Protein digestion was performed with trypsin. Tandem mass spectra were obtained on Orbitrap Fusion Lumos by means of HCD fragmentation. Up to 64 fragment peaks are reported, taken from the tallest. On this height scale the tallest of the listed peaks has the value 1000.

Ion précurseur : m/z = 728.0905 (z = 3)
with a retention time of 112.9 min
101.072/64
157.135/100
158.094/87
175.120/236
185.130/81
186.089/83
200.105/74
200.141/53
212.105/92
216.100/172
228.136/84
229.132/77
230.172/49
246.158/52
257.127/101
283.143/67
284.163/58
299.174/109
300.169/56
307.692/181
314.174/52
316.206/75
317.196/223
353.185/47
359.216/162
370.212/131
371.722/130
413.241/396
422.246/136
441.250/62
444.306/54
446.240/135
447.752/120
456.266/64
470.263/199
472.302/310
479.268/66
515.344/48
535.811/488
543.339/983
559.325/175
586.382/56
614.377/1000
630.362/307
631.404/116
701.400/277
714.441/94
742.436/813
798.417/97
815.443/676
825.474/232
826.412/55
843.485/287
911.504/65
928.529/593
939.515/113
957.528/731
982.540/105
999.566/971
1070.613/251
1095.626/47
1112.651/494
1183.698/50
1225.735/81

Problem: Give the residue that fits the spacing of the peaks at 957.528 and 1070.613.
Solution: Difference 113.085, in line with leucine or isoleucine (L/I) (residue mass 113.084).

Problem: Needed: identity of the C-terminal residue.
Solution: Residue: arginine (R).

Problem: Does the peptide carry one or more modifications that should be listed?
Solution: Yes, the peptide carries a TMT 6/10/11-plex tag on the N-terminus.

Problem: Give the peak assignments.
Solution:
mz,ion
175.120,y1 +R
246.158,y2 +A
317.196,y3 +A
446.240,y4 +E
559.325,y5 +I
630.362,y6 +A
701.400,y7 +A
815.443,y8 +N
928.529,y9 +L
999.566,y10 +A
1112.651,y11 +L
1225.735,y12 +L
359.216,b1 +[+229.1629]-E
472.302,b2 +I
543.339,b3 +A
614.377,b4 +A
742.436,b5 +Q
843.485,b6 +T
957.528,b7 +N
1070.613,b8 +L
1183.698,b9 +L
158.094,y1-NH3
229.132,y2-NH3
300.169,y3-NH3
798.417,y8-NH3
911.504,y9-NH3
982.540,y10-NH3
1095.626,y11-NH3
825.474,b6-H2O
939.515,b7-H2O
444.306,a2
515.344,a3
586.382,a4
714.441,a5
157.135,int(IA-CO)
185.130,int(IA)
186.089,int(NA)
200.105,int(AQ)
200.141,int(NL-CO)
216.100,int(TN)
228.136,int(NL)
257.127,int(NAA)
299.174,int(ALN)
314.174,int(AIE)
370.212,int(ALNA)
101.072,imm Q
230.172,cleaved tag

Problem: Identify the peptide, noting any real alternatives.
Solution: [+229.1629]-EIAAQTNLLALNAAIEAAR [0.99]